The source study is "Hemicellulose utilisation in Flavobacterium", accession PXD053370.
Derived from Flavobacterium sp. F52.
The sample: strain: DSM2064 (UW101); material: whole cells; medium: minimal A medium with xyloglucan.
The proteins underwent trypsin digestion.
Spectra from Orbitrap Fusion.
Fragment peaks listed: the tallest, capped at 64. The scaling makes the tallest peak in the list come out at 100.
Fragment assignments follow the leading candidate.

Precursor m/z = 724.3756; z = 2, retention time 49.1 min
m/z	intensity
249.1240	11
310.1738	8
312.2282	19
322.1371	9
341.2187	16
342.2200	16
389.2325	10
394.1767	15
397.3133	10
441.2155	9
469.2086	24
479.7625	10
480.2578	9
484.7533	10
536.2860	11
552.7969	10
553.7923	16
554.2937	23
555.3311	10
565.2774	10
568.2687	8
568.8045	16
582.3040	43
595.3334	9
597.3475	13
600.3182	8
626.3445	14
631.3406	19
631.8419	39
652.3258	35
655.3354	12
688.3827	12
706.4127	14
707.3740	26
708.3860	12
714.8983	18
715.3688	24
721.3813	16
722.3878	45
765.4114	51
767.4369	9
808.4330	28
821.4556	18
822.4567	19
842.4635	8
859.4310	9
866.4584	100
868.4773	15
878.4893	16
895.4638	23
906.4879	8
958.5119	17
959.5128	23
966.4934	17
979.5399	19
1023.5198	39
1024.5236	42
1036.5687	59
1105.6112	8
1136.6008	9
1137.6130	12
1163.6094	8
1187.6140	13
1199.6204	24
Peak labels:
- y2 +YK, 310.1738
- y5 +NLD, 652.3258
- y6 +L, 765.4114
- y7 +T, 866.4584
- y8 +L, 979.5399
- y9 +G, 1036.5687
- y10 +Y, 1199.6204
- y10²⁺, 600.3182
- b2 +FT, 249.1240
- b4 +YG, 469.2086
- b3-H2O, 394.1767
- prec-H2O²⁺, 715.3688
- internal TYG, 322.1371
- internal LNL, 341.2187
Candidates:
* FTYGLTLNLDYK 0.99
Formula: C69H102N14O20; Monoisotopic mass: 1446.7395 Da; Mass error: -2.0 ppm; Bond coverage: 7 of 11; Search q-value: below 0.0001; Neutral mass: 1446.737 Da; Order not fixed by the main ion series: F1-T2, N8-D10, Y11-K12